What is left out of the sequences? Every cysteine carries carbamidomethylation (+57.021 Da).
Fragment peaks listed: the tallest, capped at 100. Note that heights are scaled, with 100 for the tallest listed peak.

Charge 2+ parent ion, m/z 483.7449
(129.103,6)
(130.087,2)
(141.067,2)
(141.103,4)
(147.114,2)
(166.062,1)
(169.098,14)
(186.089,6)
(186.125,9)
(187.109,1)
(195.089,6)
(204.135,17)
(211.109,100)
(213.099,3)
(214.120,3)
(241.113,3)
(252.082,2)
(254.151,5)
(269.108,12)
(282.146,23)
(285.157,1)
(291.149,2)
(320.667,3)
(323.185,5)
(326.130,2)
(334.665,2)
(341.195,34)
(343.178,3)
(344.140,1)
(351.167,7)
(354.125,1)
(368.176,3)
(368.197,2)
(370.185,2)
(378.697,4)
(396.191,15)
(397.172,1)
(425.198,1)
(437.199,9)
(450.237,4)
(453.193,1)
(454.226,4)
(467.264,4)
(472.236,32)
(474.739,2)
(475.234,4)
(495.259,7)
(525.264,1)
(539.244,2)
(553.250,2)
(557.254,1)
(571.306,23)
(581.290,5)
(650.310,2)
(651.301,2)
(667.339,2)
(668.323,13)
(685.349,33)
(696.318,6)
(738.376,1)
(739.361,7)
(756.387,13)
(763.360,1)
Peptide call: LN[Ammonia-loss]ANVMHGK, probability 0.75
Observed mass: 965.475 Da
Fragment ions: 129.103: y1-H2O; 130.087: y1-NH3; 147.114: y1; 186.089: internal AN; 186.125: y2-H2O; 187.109: y2-NH3; 195.089: internal HG; 204.135: y2; 211.109: b2; 214.120: internal NV; 241.113: internal MH-CO; 254.151: a3; 269.108: internal MH; 282.146: b3; 285.157: internal ANV; 323.185: y3-H2O; 326.130: internal MHG; 334.665: y6-NH3 2+; 341.195: y3; 343.178: y6 2+; 368.176: internal VMH; 368.197: a4; 370.185: y7-NH3 2+; 378.697: y7 2+; 396.191: b4; 425.198: internal VMHG; 454.226: y4-H2O; 467.264: a5; 472.236: y4; 474.739: precursor-H2O 2+; 475.234: precursor-NH3 2+; 495.259: b5; 571.306: y5; 668.323: y6-NH3; 685.349: y6; 739.361: y7-NH3; 756.387: y7; 763.360: b7

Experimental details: Digestion enzyme: trypsin. Recorded with HCD fragmentation (instrument: Orbitrap Exploris 480).